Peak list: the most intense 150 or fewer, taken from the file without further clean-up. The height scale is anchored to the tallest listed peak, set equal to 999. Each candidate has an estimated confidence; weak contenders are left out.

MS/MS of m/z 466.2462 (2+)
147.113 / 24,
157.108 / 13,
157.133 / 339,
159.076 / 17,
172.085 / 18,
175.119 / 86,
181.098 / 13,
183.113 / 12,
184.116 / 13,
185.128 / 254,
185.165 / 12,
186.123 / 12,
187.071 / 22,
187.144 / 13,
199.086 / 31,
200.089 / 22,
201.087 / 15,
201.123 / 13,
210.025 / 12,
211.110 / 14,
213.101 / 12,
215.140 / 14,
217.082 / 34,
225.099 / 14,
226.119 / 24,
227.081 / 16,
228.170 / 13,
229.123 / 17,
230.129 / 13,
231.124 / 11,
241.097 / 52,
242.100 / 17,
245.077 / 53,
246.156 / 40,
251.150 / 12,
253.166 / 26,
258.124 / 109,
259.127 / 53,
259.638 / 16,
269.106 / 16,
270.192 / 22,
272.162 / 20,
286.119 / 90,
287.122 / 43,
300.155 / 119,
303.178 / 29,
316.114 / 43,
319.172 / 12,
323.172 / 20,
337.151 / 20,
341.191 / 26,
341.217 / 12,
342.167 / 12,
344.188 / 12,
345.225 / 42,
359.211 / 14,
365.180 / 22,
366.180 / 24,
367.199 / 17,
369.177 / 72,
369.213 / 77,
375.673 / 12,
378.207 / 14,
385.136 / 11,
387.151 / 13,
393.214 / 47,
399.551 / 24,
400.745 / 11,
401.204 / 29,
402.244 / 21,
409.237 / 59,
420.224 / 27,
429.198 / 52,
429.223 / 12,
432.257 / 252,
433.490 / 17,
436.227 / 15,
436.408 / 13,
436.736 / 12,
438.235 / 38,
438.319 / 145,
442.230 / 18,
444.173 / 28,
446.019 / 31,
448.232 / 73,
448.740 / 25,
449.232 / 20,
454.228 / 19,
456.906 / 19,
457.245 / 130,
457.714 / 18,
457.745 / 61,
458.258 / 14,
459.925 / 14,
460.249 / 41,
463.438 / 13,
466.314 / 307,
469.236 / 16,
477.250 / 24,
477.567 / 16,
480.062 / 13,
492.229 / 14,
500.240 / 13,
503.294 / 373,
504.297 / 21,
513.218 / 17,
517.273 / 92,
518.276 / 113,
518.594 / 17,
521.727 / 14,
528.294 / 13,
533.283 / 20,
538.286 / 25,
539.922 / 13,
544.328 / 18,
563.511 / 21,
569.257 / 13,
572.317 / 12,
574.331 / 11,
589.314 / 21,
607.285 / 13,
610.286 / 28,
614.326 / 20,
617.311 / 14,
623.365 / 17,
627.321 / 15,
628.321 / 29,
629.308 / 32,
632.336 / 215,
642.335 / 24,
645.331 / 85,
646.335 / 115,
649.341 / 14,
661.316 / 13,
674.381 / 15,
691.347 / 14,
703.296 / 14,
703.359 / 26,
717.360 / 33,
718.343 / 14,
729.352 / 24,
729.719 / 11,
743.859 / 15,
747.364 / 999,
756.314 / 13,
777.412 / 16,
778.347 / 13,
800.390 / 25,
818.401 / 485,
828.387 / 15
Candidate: LADEASVAR (prob. 99%)
Mods: none; Formula: C38H66N12O15; Precursor mass error: +0.8 ppm; Cleavages seen: 8 of 8; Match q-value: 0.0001; Protein: Signal peptidase (TGME49_214090, S8EZH5); Location: 806-814; Protein's organism: Toxoplasma gondii
Matched peaks:
- y7, 747.364
- y8, 818.401
- y5, 503.294
- a2, 157.133
- b2, 185.128
- y4, 432.257
- y6, 632.336
- precursor-H2O^2, 457.245
- b3, 300.155
- y1, 175.119
- precursor-H2O^2 M+1, 457.745
- DE internal, 245.077
- b4, 429.198
- ADE internal, 316.114
- y3, 345.225
- y2, 246.156
- DE-CO internal, 217.082
- a4, 401.204
- y8-H2O, 800.390
- y7-H2O, 729.352
- y7-H2O^2, 365.180
- AD internal, 187.071
- y5 M+1, 504.297
- y6-H2O, 614.326
- a3, 272.162
- AS internal, 159.076
- EA internal, 201.087
- y1-H2O, 157.108
- b6-H2O, 569.257
- ADEA internal, 387.151
- b5, 500.240

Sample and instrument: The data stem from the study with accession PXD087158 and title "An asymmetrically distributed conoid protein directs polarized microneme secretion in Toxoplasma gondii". The sample under study is from Toxoplasma gondii ME49. The sample: extract: streptavidin enrichment of biotinylated proteins, in-gel tryptic digest. Protease for the digest: trypsin.